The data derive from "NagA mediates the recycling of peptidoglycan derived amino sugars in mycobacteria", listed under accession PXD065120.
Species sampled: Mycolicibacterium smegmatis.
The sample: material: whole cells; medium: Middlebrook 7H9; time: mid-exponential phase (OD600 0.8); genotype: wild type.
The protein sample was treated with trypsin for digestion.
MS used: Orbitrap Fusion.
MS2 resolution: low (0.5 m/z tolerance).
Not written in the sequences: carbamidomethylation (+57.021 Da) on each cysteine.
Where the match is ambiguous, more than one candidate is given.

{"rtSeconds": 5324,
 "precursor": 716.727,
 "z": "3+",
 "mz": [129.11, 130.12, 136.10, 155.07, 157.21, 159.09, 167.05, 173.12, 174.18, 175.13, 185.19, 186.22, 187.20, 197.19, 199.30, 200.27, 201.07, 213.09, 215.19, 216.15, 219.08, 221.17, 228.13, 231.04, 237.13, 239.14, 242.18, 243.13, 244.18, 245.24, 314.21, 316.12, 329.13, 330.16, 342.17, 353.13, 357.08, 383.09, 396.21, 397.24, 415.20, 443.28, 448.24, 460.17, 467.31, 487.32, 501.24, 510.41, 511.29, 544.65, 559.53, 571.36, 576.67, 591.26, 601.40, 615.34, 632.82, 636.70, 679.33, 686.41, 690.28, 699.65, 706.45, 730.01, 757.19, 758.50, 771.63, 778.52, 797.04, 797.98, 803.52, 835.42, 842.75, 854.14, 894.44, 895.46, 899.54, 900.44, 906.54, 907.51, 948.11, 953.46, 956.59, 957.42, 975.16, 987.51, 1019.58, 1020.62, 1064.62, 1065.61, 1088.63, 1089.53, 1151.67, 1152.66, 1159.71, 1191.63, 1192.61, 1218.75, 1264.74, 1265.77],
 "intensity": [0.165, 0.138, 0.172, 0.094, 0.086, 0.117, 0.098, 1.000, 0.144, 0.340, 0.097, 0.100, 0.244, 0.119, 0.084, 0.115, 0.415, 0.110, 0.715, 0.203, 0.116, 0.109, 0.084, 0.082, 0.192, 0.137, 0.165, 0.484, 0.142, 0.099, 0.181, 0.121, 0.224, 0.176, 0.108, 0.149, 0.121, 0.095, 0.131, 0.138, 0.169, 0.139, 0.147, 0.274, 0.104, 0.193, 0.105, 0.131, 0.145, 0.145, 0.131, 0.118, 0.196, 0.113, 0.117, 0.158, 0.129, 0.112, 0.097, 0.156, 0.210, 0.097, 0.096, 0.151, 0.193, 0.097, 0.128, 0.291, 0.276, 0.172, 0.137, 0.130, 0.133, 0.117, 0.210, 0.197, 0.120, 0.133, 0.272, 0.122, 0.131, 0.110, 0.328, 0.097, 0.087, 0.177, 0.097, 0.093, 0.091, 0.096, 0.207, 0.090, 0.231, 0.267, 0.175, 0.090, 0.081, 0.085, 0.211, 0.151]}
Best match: LEAEITNLLSAVHAAQGPSVK
Estimated probability: 99%
Modified residues: none; Molecular formula: C94H158N26O31; Calculated mass: 2147.1586 Da; Matched intensity: 23%; Cleavages seen: 11 of 20; Protein: Polyketide synthase (pks, Q3L885); Residues: 2848-2868; Taxon: Mycolicibacterium smegmatis; Precursor neutral mass: 2147.159 Da
Peak labels:
mz,ion
129.11,y_1-H2O+
215.19,a_2+
243.13,b_2+
314.21,b_3+
415.20,a_4+
443.28,b_4+
487.32,y_5+
615.34,y_6+
632.82,y_13++
686.41,y_7+
797.04,y_16++
894.44,y_9+
953.46,y_19++
1064.62,y_11+
1151.67,y_12+
1264.74,y_13+
1265.77,y_13+ iso1